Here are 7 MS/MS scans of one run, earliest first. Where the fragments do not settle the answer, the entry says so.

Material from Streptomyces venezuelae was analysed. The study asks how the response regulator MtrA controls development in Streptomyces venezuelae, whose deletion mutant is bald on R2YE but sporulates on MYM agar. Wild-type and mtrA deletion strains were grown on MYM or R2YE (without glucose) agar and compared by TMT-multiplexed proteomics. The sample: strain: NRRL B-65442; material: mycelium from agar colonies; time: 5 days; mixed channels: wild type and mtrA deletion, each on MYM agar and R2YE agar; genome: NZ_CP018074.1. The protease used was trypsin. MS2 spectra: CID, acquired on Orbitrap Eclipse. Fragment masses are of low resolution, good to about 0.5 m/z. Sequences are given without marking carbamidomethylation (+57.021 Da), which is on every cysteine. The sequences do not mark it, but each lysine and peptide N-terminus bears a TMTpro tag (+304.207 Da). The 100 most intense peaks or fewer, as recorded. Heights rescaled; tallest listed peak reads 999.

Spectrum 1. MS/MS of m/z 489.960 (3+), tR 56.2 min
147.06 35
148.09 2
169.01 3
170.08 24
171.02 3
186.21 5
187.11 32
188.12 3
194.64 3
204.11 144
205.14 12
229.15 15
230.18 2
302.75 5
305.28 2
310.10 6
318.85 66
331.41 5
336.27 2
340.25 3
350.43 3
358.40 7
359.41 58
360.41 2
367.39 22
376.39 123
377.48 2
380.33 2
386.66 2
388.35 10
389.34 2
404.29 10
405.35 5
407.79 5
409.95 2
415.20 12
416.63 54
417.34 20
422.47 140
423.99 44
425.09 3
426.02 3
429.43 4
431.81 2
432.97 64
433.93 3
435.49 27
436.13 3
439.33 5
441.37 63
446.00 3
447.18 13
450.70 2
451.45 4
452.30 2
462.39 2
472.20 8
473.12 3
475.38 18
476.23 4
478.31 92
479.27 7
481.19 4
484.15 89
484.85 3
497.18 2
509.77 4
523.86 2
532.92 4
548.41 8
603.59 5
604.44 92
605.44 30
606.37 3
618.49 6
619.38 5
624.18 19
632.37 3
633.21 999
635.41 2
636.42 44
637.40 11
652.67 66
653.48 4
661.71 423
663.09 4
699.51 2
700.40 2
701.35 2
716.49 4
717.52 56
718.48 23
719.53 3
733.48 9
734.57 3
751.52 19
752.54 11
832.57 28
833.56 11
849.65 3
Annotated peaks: 147.06 -> y1 +Q | 204.11 -> y2 +G | 636.42 -> y3 +K | 318.85 -> y3++ | 432.97 -> y5++ +LD | 604.44 -> b3 +VAE | 717.52 -> b4 +L | 359.41 -> b4++ | 832.57 -> b5 +D | 633.21 -> b6++ +K | 661.71 -> b7++ +G | 187.11 -> y2-NH3 | 367.39 -> y4-H2O++ | 423.99 -> y5-H2O++ | 376.39 -> y4++ or a1 | 484.15 -> precursor-H2O+++ | 605.44 -> b3 iso1 | 637.40 -> y3 iso1 | 718.48 -> b4 iso1 | 833.56 -> b5 iso1
Proposed peptide: VAELDKGQ
Certainty: confident, 99%
Calculated monoisotopic mass: 1466.8590 Da | Share of listed intensity explained: 74% | Cleavages seen: 5 of 7 | Protein: Chaperonin GroEL (groL, A0A5P2ART4)

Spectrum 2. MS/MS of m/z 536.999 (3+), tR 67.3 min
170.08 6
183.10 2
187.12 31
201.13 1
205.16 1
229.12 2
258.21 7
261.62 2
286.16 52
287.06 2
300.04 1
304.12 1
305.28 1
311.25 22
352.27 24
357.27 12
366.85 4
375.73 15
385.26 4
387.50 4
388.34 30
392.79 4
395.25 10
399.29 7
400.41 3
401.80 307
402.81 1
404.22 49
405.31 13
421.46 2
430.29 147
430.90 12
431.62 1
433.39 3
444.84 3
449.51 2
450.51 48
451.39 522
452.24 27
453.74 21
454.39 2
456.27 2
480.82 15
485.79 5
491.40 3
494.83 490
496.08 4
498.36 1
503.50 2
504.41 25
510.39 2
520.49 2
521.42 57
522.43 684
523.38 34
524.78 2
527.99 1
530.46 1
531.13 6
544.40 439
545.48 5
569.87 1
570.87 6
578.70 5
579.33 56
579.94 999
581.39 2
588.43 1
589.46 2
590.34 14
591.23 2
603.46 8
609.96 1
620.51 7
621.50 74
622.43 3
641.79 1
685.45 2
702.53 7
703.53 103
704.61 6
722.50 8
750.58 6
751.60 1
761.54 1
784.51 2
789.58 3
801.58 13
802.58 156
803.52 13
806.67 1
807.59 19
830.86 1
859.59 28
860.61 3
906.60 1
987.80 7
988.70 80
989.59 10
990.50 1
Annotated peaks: 451.39 -> y1 +K | 522.43 -> y2 +A | 621.50 -> y3 +V | 311.25 -> y3++ | 404.22 -> y5++ +GE | 453.74 -> y6++ +V | 703.53 -> b4 | 352.27 -> b4++ | 802.58 -> b5 +V | 401.80 -> b5++ | 859.59 -> b6 +G | 430.29 -> b6++ | 988.70 -> b7 +E | 494.83 -> b7++ | 544.40 -> b8++ +V | 579.94 -> b9++ +A | 504.41 -> y2-H2O | 452.24 -> y1 iso1 | 523.38 -> y2 iso1 | 622.43 -> y3 iso1 | 704.61 -> b4 iso1 | 803.52 -> b5 iso1 | 860.61 -> b6 iso1 | 989.59 -> b7 iso1
Proposed peptide: GEVLVGEVAK
Certainty: confident, 99%
Calculated monoisotopic mass: 1607.9744 Da | Share of listed intensity explained: 88% | Cleavages seen: 6 of 9 | Protein: Chaperone protein DnaK (dnaK, A0A5P2BXG5)

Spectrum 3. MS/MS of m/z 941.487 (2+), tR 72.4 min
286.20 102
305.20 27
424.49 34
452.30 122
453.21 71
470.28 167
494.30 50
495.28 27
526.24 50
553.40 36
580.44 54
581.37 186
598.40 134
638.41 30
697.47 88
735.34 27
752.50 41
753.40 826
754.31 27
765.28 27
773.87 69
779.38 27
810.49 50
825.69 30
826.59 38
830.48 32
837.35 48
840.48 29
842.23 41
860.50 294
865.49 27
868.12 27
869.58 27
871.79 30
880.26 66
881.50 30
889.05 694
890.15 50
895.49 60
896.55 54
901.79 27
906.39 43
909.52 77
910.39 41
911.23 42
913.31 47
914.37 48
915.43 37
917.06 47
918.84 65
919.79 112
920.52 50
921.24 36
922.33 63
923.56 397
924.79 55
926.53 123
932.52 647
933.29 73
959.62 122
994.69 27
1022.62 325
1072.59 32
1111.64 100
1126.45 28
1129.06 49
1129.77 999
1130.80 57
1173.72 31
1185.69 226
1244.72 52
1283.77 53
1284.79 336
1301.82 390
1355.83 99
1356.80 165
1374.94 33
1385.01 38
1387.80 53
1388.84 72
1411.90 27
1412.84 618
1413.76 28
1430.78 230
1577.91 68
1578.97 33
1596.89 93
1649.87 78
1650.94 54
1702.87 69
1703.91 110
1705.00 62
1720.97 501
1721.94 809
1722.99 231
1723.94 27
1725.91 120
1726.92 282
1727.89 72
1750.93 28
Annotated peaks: 286.20 -> y2 +E[-18.0106]R | 470.28 -> y4 +PS | 598.40 -> y5 +Q | 697.47 -> y6 +V | 860.50 -> y7 +Y | 959.62 -> y8 +V | 1072.59 -> y9 +L | 1129.77 -> y10 +G | 1244.72 -> y11 +D | 1301.82 -> y12 +G | 1430.78 -> y13 +E | 581.37 -> b2 +FE | 638.41 -> b3 +G | 753.40 -> b4 +D | 810.49 -> b5 +G | 923.56 -> b6 +L | 1022.62 -> b7 +V | 1185.69 -> b8 +Y | 1284.79 -> b9 +V | 1412.84 -> b10 +Q | 1596.89 -> b12 +PS | 580.44 -> y5-H2O | 1111.64 -> y10-H2O | 1283.77 -> y12-H2O | 735.34 -> b4-H2O | 424.49 -> a1 | 553.40 -> a2 | 895.49 -> a6 | 452.30 -> b1 or y4-H2O | 932.52 -> precursor-H2O++ | 754.31 -> b4 iso1 | 1130.80 -> y10 iso1
Proposed peptide: FEGDGLVYVQPSE[-18.0106]R
Certainty: possible, 55%
Also possible: FEGDGLVYVQPS[-18.0106]ER (unlikely, 20%)

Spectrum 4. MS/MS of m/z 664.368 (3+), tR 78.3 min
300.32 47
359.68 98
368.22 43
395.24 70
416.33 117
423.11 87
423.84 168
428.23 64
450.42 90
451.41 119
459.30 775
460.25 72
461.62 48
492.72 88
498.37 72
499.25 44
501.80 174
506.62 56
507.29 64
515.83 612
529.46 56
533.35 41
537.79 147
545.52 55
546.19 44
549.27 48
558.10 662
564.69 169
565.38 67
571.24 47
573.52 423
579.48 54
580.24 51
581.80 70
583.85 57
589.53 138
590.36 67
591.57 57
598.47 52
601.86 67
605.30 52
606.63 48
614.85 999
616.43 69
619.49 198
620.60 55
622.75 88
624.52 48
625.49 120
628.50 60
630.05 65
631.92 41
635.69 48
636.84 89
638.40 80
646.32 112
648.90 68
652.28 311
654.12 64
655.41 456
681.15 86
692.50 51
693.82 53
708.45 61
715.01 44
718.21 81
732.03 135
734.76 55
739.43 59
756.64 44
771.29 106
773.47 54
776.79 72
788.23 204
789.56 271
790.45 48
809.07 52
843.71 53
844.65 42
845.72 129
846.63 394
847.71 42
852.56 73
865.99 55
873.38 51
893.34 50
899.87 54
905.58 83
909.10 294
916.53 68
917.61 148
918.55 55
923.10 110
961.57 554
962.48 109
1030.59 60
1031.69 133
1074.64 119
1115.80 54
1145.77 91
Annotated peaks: 416.33 -> y3 +QIR | 529.46 -> y4 +L | 692.50 -> y5 +Y | 789.56 -> y6 +P | 961.57 -> y8 +DG | 1074.64 -> y9 +I | 537.79 -> y9++ | 917.61 -> b6 | 459.30 -> b6++ | 1030.59 -> b7 +I | 515.83 -> b7++ | 732.03 -> b11++ | 852.56 -> b13++ +LQ | 909.10 -> b14++ +I | 423.84 -> y7++ or b5++ | 573.52 -> y10++ or b8++ | 846.63 -> y7 or b5 | 1145.77 -> y10 or b8 | 790.45 -> y6 iso1 | 918.55 -> b6 iso1 | 962.48 -> y8 iso1
Proposed peptide: AN[+0.9840]NLQAIDGPYLQIR
Certainty: possible, 55%
Also possible: ANN[+0.9840]LQAIDGPYLQIR (possible, 45%)

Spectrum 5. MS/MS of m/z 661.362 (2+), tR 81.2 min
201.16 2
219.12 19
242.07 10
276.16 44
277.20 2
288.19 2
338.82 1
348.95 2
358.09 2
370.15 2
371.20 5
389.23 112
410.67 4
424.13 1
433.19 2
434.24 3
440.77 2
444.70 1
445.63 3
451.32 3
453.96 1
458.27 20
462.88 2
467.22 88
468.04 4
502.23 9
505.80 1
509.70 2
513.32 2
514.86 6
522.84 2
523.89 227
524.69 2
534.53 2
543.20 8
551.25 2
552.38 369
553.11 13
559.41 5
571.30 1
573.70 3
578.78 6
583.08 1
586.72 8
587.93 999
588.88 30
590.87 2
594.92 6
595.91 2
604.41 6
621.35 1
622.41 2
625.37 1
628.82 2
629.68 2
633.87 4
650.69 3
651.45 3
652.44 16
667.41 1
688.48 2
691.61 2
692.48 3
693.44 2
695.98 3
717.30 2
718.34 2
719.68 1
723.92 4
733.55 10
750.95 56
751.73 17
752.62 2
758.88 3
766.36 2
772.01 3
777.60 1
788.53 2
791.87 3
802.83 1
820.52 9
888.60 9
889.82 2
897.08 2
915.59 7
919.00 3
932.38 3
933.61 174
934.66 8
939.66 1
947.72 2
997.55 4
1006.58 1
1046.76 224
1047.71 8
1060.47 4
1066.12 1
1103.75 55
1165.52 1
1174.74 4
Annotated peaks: 276.16 -> y3 +GAE | 389.23 -> y4 +I | 933.61 -> b6 | 1046.76 -> b7 +I | 1103.75 -> b8 +G | 934.66 -> b6 iso1 | 1047.71 -> b7 iso1
Proposed peptide: EGIESIIGAE
Certainty: probable, 90%
Calculated monoisotopic mass: 1320.7098 Da | Share of listed intensity explained: 23% | Cleavages seen: 3 of 9 | Protein: DUF3052 domain-containing protein (DEJ46_27800, A0A5P2AY12)

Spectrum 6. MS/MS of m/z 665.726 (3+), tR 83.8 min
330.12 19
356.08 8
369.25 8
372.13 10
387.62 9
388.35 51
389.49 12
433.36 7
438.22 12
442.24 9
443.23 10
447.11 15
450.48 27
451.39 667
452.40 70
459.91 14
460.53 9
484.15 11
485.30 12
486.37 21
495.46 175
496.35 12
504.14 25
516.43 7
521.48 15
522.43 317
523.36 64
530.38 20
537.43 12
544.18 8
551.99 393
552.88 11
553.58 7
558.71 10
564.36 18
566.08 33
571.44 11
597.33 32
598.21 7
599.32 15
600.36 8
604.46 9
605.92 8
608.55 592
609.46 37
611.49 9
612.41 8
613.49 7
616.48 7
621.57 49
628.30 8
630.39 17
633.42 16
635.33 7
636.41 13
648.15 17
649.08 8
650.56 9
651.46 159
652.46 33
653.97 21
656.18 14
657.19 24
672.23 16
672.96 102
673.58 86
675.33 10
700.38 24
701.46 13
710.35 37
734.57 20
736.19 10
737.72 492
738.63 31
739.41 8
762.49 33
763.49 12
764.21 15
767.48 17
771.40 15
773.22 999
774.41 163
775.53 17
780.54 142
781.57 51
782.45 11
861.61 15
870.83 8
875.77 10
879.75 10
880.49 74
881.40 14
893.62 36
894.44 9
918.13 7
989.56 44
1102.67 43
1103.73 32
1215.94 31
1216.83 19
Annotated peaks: 451.39 -> y1 +K | 522.43 -> y2 +A | 651.46 -> y3 +Q[+0.9840] | 780.54 -> y4 +E | 893.62 -> y5 +L | 495.46 -> b8++ | 1102.67 -> b9 +L | 551.99 -> b9++ | 608.55 -> b10++ +L | 672.96 -> b11++ +E | 737.72 -> b12++ +Q[+0.9840] | 773.22 -> b13++ +A | 762.49 -> y4-H2O | 530.38 -> y7-H2O++ | 486.37 -> b8-H2O++ | 452.40 -> y1 iso1 | 523.36 -> y2 iso1 | 652.46 -> y3 iso1 | 763.49 -> y4-H2O iso1 | 781.57 -> y4 iso1 | 894.44 -> y5 iso1 | 1103.73 -> b9 iso1
Proposed peptide: AVEAVSGALLEQ[+0.9840]AK
Certainty: confident, 99%
Calculated monoisotopic mass: 1994.1545 Da | Share of listed intensity explained: 75% | Cleavages seen: 6 of 13 | Protein: Chaperonin GroEL (groL, A0A5P2AT64)

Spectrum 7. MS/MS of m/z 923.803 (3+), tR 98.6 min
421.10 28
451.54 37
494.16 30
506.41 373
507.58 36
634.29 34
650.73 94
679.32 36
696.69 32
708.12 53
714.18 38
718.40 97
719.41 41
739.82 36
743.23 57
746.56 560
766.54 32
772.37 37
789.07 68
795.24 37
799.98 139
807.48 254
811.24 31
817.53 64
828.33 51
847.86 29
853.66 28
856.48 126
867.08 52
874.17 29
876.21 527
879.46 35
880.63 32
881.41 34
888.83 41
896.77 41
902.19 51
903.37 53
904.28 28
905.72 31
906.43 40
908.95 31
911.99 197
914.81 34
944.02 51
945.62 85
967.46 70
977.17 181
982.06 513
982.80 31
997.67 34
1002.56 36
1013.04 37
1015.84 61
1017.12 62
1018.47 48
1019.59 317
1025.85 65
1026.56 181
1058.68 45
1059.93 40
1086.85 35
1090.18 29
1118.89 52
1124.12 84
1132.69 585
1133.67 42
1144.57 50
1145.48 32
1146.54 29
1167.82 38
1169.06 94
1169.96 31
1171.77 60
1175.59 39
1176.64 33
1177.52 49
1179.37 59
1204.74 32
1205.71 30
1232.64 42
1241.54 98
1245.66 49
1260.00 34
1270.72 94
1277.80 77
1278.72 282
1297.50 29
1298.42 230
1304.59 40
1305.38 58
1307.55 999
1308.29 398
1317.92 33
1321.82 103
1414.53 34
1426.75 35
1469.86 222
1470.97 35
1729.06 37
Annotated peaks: 506.41 -> y4 | 718.40 -> y6 +PD | 817.53 -> y7 +V | 945.62 -> y8 +Q | 1058.68 -> y9 +L | 1171.77 -> y10 +L | 1469.86 -> y14 | 876.21 -> y17++ +SGD[+21.9819] | 982.06 -> y19++ +PD | 1090.18 -> y21++ +SE | 1169.06 -> y23++ +TG | 1204.74 -> y24++ +A | 807.48 -> b6 | 1019.59 -> b8 +PD | 679.32 -> b12++ | 799.98 -> b15++ +AGI | 856.48 -> b16++ +L | 977.17 -> b18++ +LQ | 1026.56 -> b19++ +V | 1132.69 -> b21++ +PD | 1241.54 -> b23++ +AF | 1298.42 -> b24++ +L | 507.58 -> y4 iso1 | 719.41 -> y6 iso1 | 1470.97 -> y14 iso1
Proposed peptide: GATGSEPDSGDGAGILLQVPDAFLR, carrying a sodium ion in place of a proton (+21.982 Da) at an undetermined site
Certainty: probable, 90%